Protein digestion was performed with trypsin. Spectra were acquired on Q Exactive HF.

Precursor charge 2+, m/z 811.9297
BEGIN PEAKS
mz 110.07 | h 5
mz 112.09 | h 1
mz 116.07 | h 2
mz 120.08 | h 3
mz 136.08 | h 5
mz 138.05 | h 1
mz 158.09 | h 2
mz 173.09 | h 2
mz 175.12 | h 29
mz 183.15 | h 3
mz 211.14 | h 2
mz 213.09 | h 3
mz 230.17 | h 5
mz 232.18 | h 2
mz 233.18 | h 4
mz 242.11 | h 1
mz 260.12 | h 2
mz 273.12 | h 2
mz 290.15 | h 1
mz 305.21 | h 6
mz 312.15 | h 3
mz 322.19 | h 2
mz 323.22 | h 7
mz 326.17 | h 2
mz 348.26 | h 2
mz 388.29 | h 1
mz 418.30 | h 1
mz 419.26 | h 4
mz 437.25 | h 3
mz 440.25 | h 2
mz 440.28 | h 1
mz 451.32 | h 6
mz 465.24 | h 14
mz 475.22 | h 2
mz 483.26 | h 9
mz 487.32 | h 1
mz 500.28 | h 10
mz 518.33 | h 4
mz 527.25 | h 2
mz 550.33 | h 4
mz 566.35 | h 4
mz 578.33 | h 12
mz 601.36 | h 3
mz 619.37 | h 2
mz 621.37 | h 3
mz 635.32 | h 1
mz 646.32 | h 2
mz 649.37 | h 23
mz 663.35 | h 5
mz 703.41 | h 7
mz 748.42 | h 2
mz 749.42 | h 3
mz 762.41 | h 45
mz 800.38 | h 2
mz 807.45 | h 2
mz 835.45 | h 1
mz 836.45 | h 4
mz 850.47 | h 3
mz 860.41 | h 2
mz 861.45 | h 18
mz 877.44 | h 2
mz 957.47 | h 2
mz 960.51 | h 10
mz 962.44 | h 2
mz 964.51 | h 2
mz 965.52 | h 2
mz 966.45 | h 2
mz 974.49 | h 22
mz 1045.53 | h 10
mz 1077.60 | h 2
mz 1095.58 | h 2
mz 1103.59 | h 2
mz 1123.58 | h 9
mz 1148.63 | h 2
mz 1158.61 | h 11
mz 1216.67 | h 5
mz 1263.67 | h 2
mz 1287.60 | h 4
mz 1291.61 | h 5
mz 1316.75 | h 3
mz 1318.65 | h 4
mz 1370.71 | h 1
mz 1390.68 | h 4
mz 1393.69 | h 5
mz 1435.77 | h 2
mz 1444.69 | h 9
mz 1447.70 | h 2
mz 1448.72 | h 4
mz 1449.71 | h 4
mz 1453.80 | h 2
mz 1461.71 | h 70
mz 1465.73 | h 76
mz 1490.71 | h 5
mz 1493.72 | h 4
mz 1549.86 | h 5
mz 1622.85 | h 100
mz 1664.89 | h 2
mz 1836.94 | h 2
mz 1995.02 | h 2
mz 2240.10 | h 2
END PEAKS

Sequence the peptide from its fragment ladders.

The precursor at m/z 811.9297, charge 2+, has a neutral mass of 1621.845 Da.

Here is the y series, read from the C-terminus and starting from water plus a proton (19.018):
y1 175.12: +156.10 = R
y2 290.15: +115.03 = D
y4 500.28: +210.13 = a gap, perhaps L/I + P
y5 663.35: +163.07 = Y
y6 762.41: +99.06 = V
y7 877.44: +115.03 = D
y8 974.49: +97.05 = P
y9 1045.53: +71.04 = A
y10 1158.61: +113.08 = L/I
Gap between the last y ion and the whole peptide (MH+): 464.24 = C(+57.02) with the terminal +304.21

Start at 1.007 (a proton) and follow the b series from the N-terminus:
b1 465.24: +464.23 = C(+57.02) with the terminal +304.21
b2 578.33: +113.09 = L/I
b3 649.37: +71.04 = A
b5 861.45: +212.08 = a gap, perhaps D + P
b6 960.51: +99.06 = V
b7 1123.58: +163.07 = Y

Reading, N- to C-terminus: [TMTpro]-C[Carbamidomethyl]LAPDVY<gap 210.13>DR (unresolved stretches are given as masses). L stands for leucine or isoleucine, which have the same mass.

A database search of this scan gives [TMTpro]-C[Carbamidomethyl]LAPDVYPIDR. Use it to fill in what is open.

Gap 210.13 -> PI (210.137)
Total: 1621.846 Da calculated, 1621.845 Da from the precursor.

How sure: 0.99
Peak annotations: imm R-NH3 = 112.09 | imm Y = 136.08 | y(1)-NH3 = 158.09 | y(1) = 175.12 | y(2)-NH3 = 273.12 | y(2) = 290.15 | cleaved tag = 305.21 | int. PDV = 312.15 | int. PID = 326.17 | a(1) = 437.25 | b(1) = 465.24 | int. PDVY = 475.22 | y(4)-NH3 = 483.26 | y(4) = 500.28 | a(2) = 550.33 | b(2) = 578.33 | a(3) = 621.37 | y(5)-NH3 = 646.32 | b(3) = 649.37 | y(5) = 663.35 | y(6) = 762.41 | y(7)-NH3 = 860.41 | b(5) = 861.45 | y(7) = 877.44 | y(8)-NH3 = 957.47 | b(6) = 960.51 | y(8) = 974.49 | y(9) = 1045.53 | a(7) = 1095.58 | b(7) = 1123.58 | y(10) = 1158.61 | precursor = 1622.85